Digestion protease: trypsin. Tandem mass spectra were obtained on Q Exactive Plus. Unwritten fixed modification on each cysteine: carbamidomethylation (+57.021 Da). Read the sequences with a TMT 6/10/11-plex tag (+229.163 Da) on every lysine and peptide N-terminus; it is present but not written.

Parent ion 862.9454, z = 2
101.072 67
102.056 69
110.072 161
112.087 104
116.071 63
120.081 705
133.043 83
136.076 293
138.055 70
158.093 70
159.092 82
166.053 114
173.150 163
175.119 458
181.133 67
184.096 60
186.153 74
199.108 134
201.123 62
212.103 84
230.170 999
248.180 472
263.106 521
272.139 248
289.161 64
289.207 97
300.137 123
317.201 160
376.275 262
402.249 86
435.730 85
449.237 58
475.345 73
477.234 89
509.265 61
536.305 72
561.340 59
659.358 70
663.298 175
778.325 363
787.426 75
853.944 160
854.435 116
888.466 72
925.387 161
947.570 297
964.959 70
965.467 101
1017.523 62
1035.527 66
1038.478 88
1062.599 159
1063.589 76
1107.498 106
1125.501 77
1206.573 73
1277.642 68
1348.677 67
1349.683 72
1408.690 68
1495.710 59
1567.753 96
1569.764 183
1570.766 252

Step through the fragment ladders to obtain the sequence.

The precursor m/z of 862.9454 at charge 2+ translates to a neutral mass of 1723.876 Da.

y ions, from the C-terminus, starting at water plus a proton (19.018):
y1 175.119: +156.101 = R
y2 289.161: +114.042 = N
y3 402.249: +113.088 = L/I
y ion 947.570: +545.321 = an unread stretch
y ion 1062.599: +115.029 = D
y ion 1408.690: +346.091 = a mass that would fit C(+57.02) + W
From the final y ion to the whole peptide (MH+): 316.19 = S with the terminal +229.16

Reading from the N-terminal end, the b series starts at a proton (1.007):
b1 317.201: +316.194 = S with the terminal +229.16
b2 477.234: +160.033 = C(+57.02)
b ion 663.298: +186.064 = a mass that would fit W, or A + D, or E + G
b ion 778.325: +115.027 = D
b ion 925.387: +147.062 = F
b ion 1038.478: +113.091 = L/I
b ion 1125.501: +87.023 = S

Between the cleavages of b 1125.501 and y 402.249, by the precursor mass: 198.14 = a gap consistent with V + V

That gives SC(186.064 Da)DFLS(198.14 Da)LNR; these steps do not settle the rest. Read L as L or I.

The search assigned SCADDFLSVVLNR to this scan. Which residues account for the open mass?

186.064 = AD (calculated 186.064)
198.14 = VV (calculated 198.137)
Calculated mass 1723.877 Da; observed 1723.876 Da.

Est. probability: 99%
Explained peaks: y1 175.119, y2 289.161, y3 402.249, y8 947.570, y9 1062.599, y12 1408.690, b1 317.201, b2 477.234, b4 663.298, b5 778.325, b6 925.387, b7 1038.478, b8 1125.501, y1-NH3 158.093, y2-NH3 272.139, b8-H2O 1107.498, b9-H2O 1206.573, a1 289.207, a2 449.237, prec-H2O++ 853.944, prec-NH3++ 854.435, Imm-R-NH3 112.087, Imm-F 120.081, Imm-C(cam) 133.043, intact tag 230.170